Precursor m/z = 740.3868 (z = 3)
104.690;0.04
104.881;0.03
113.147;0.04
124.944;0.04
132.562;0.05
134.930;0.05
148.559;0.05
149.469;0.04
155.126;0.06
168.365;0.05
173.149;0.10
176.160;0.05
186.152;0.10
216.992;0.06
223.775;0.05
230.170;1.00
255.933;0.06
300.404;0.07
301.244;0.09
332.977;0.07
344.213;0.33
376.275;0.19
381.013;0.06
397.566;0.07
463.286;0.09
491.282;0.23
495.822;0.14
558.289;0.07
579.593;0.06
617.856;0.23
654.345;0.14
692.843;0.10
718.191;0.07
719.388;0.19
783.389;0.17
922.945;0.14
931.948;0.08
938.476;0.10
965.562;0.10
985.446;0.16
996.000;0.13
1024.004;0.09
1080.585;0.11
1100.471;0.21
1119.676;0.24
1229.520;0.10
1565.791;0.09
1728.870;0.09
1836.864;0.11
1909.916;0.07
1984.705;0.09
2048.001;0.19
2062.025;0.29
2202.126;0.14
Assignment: (tmt)-NFYESDDEQK(tmt)EK(tmt)
Estimated probability: 99%
Modified residues: a TMT 6/10/11-plex tag on the N-terminus, a TMT 6/10/11-plex tag on K10 and a TMT 6/10/11-plex tag on K12
Theoretical neutral mass: 2218.1362 Da
Share of listed intensity explained: 50%
Cleavages seen: 8 of 11
Protein's organism: Canis lupus
Fragment assignments: 376.275 (y1+) | 495.822 (y4++) | 1119.676 (y5+) | 617.856 (y6++) | 1728.870 (y10+) | 938.476 (y11++) | 344.213 (b1+) | 491.282 (b2+) | 654.345 (b3+) | 783.389 (b4+) | 985.446 (b6+) | 1100.471 (b7+) | 1229.520 (b8+) | 463.286 (a2+) | 230.170 (intact tag)

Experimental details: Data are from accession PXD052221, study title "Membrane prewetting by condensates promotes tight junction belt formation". Species sampled: Canis lupus familiaris. Sample conditions: strain: MDCK-II. Digestion enzyme: trypsin. The mass spectrometer was Orbitrap Fusion Lumos.